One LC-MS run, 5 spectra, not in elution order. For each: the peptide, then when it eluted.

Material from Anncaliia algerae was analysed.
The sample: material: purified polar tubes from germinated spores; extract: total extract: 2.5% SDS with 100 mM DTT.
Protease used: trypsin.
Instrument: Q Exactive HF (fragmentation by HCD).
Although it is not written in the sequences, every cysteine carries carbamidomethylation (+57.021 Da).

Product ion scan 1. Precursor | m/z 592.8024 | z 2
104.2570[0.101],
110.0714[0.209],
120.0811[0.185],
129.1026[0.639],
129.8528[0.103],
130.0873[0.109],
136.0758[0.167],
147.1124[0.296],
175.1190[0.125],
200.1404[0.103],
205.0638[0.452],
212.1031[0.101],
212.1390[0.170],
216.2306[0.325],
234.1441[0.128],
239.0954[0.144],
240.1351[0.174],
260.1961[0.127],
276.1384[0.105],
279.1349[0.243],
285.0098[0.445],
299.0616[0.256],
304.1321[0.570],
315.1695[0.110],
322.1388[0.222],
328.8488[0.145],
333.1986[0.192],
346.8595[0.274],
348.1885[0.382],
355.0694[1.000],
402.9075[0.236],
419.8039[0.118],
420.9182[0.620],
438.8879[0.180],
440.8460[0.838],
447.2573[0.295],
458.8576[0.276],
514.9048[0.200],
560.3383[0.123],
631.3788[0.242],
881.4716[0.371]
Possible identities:
- M(ox)GVSYAIVNSK | very high
Explained peaks:
m/z 147.1124: y1
m/z 234.1441: y2
m/z 348.1885: y3
m/z 447.2573: y4
m/z 560.3383: y5
m/z 631.3788: y6
m/z 881.4716: y8
m/z 205.0638: b2
m/z 304.1321: b3
m/z 129.1026: y1-H2O
m/z 130.0873: y1-NH3
m/z 240.1351: b3-CH4SO
m/z 276.1384: a3
m/z 322.1388: internal-SYA
m/z 136.0758: imm Y
Eluted at 17.6 min

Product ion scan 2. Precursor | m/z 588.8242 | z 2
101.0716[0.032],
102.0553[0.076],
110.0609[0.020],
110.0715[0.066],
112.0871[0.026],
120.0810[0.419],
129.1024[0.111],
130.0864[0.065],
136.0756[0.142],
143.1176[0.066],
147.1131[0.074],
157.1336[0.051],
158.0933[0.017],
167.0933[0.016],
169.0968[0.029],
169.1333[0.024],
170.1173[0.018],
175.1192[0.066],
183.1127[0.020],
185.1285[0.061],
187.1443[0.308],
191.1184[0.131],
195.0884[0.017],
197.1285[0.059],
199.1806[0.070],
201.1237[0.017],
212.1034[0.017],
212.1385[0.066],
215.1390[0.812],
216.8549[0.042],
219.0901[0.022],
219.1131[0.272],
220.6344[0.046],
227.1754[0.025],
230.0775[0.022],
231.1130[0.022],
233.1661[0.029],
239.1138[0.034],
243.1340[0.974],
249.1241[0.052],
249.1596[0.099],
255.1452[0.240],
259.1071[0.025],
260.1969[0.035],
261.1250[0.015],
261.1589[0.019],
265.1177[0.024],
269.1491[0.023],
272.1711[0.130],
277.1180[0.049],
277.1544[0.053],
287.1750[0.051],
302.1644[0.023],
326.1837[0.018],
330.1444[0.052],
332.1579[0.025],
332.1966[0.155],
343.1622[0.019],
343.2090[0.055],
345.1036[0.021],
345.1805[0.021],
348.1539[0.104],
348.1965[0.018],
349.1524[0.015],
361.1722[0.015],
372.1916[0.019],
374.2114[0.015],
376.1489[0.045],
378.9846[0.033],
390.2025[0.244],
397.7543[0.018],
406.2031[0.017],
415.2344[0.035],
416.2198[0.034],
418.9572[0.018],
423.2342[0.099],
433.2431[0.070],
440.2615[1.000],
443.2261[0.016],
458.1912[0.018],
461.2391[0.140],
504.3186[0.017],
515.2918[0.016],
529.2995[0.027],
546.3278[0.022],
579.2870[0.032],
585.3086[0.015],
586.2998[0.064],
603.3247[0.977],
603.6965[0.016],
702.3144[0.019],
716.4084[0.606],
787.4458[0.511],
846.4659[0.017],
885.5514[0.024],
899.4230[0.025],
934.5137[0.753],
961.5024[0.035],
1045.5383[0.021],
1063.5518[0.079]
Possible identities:
- LEFAIYPAPR | very high
Explained peaks:
m/z 175.1192: y1
m/z 272.1711: y2
m/z 343.2090: y3
m/z 440.2615: y4
m/z 603.3247: y5
m/z 302.1644: y5++
m/z 716.4084: y6
m/z 787.4458: y7
m/z 934.5137: y8
m/z 1063.5518: y9
m/z 243.1340: b2
m/z 390.2025: b3
m/z 461.2391: b4
m/z 158.0933: y1-NH3
m/z 255.1452: y2-NH3
m/z 326.1837: y3-NH3
m/z 423.2342: y4-NH3
m/z 586.2998: y5-NH3
m/z 1045.5383: y9-H2O
m/z 372.1916: b3-H2O
m/z 443.2261: b4-H2O
m/z 215.1390: a2
m/z 433.2431: a4
m/z 157.1336: internal-AI-CO
m/z 169.0968: internal-PA
m/z 185.1285: internal-AI
m/z 191.1184: internal-FA-CO
m/z 219.1131: internal-FA
m/z 249.1241: internal-EF-CO
m/z 249.1596: internal-IY-CO
m/z 259.1071: internal-EF-H2O
m/z 261.1250: internal-YP
m/z 277.1180: internal-EF
m/z 277.1544: internal-IY
m/z 330.1444: internal-EFA-H2O
m/z 332.1579: internal-YPA
m/z 332.1966: internal-FAI
m/z 348.1539: internal-EFA
m/z 102.0553: imm E
m/z 112.0871: imm R-NH3
m/z 120.0810: imm F
m/z 136.0756: imm Y
Eluted at 31.0 min

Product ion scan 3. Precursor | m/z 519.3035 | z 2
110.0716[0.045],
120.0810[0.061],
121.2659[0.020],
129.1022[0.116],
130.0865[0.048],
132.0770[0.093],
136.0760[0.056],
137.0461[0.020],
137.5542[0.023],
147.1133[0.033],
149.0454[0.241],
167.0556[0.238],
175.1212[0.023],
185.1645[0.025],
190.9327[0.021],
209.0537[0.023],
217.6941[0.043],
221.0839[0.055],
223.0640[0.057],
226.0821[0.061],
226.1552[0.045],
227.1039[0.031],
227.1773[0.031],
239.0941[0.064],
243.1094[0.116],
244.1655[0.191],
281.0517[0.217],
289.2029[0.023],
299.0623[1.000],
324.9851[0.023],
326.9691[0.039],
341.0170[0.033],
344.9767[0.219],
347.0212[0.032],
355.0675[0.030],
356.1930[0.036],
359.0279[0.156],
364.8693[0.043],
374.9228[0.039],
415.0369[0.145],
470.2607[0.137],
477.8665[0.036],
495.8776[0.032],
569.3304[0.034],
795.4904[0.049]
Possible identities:
- NQIIVPEPK | very high
Explained peaks:
m/z 147.1133: y1
m/z 244.1655: y2
m/z 470.2607: y4
m/z 569.3304: y5
m/z 795.4904: y7
m/z 243.1094: b2
m/z 356.1930: b3
m/z 129.1022: y1-H2O
m/z 130.0865: y1-NH3
m/z 226.1552: y2-H2O
m/z 226.0821: b2-NH3
Eluted at 17.9 min

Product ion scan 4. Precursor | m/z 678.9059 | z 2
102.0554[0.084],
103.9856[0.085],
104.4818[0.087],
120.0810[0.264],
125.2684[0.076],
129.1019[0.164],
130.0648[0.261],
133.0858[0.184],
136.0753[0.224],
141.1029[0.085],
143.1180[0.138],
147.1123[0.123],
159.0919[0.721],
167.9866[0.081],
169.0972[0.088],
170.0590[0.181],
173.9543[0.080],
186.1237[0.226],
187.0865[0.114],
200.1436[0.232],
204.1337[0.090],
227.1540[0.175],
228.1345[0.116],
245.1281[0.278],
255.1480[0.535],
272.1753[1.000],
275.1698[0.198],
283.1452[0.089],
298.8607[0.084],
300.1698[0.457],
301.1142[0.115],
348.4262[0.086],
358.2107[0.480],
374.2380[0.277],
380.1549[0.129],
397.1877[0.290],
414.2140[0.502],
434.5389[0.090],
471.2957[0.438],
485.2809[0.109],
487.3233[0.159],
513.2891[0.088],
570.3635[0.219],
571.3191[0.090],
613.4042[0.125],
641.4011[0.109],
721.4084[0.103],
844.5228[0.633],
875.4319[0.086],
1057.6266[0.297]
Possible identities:
- WLNVPFIIVAGK | very high
Explained peaks:
m/z 147.1123: y1
m/z 204.1337: y2
m/z 275.1698: y3
m/z 374.2380: y4
m/z 487.3233: y5
m/z 844.5228: y8
m/z 1057.6266: y10
m/z 300.1698: b2
m/z 414.2140: b3
m/z 513.2891: b4
m/z 129.1019: y1-H2O
m/z 186.1237: y2-H2O
m/z 397.1877: b3-NH3
m/z 272.1753: a2
m/z 228.1345: internal-LN
m/z 245.1281: internal-PF
m/z 358.2107: internal-PFI
m/z 471.2957: internal-PFII
m/z 570.3635: internal-PFIIV
m/z 641.4011: internal-PFIIVA
m/z 120.0810: imm F
m/z 159.0919: imm W
Eluted at 41.4 min

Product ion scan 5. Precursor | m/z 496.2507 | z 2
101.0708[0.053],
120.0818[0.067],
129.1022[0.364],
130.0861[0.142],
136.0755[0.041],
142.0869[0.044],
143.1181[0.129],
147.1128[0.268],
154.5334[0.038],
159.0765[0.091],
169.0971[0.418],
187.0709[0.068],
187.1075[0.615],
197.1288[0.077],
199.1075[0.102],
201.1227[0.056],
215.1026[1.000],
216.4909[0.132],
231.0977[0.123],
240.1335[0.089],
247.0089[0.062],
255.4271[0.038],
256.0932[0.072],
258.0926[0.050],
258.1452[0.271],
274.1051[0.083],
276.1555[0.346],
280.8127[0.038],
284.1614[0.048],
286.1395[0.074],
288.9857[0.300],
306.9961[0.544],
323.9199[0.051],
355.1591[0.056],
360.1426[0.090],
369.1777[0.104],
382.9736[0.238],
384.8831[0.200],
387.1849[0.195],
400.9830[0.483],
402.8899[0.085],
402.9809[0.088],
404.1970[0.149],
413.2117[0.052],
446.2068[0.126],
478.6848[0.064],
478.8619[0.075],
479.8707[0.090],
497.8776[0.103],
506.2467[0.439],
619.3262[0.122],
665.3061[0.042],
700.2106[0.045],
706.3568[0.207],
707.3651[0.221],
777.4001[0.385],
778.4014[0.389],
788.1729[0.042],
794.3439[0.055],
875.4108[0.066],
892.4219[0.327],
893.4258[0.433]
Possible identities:
- VDASITEEK | very high
Explained peaks:
m/z 147.1128: y1
m/z 276.1555: y2
m/z 506.2467: y4
m/z 619.3262: y5
m/z 706.3568: y6
m/z 777.4001: y7
m/z 892.4219: y8
m/z 215.1026: b2
m/z 286.1395: b3
m/z 129.1022: y1-H2O
m/z 130.0861: y1-NH3
m/z 387.1849: y3-H2O
m/z 355.1591: b4-H2O
m/z 187.1075: a2
m/z 258.1452: a3
m/z 159.0765: internal-AS
m/z 187.0709: internal-DA
m/z 201.1227: internal-SI
m/z 231.0977: internal-TE
m/z 256.0932: internal-DAS-H2O
m/z 274.1051: internal-DAS
m/z 360.1426: internal-TEE
m/z 778.4014: y7 iso1
Eluted at 12.1 min